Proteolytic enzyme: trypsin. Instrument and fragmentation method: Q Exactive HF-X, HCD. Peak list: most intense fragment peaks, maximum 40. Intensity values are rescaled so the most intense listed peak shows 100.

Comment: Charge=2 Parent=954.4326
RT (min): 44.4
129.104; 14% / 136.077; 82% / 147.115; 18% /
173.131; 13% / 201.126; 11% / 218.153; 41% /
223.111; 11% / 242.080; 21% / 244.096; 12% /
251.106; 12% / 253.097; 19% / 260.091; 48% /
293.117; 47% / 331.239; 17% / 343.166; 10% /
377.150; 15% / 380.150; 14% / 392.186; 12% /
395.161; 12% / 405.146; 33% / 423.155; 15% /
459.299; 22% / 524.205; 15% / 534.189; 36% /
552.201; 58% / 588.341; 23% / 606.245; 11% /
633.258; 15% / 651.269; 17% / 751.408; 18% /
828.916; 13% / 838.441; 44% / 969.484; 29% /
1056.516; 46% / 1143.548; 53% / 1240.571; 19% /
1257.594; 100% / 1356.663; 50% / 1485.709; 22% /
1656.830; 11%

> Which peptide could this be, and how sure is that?
DGSYEVNSSMSYEQIAK 99%

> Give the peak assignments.
147.115 [y1] | 218.153 [y2] | 331.239 [y3] | 459.299 [y4] | 588.341 [y5] | 751.408 [y6] | 838.441 [y7] | 969.484 [y8] | 1056.516 [y9] | 1143.548 [y10] | 1257.594 [y11] | 1356.663 [y12] | 1485.709 [y13] | 260.091 [b3] | 423.155 [b4] | 552.201 [b5] | 651.269 [b6] | 129.104 [y1-H2O] | 201.126 [y2-NH3] | 1240.571 [y11-NH3] | 242.080 [b3-H2O] | 405.146 [b4-H2O] | 534.189 [b5-H2O] | 633.258 [b6-H2O] | 395.161 [a4] | 524.205 [a5] | 223.111 [internal SY-CO] | 251.106 [internal SY] | 293.117 [internal YE] | 343.166 [internal EVN] | 380.150 [internal SYE] | 392.186 [internal YEV] | 136.077 [imm Y]

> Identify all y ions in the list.
y1, y2, y3, y4, y5, y6, y7, y8, y9, y10, y11, y12 and y13.

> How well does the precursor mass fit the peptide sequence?
Theoretical m/z = 954.4200, thus error = +13.2 ppm.

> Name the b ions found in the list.
b3, b4, b5 and b6.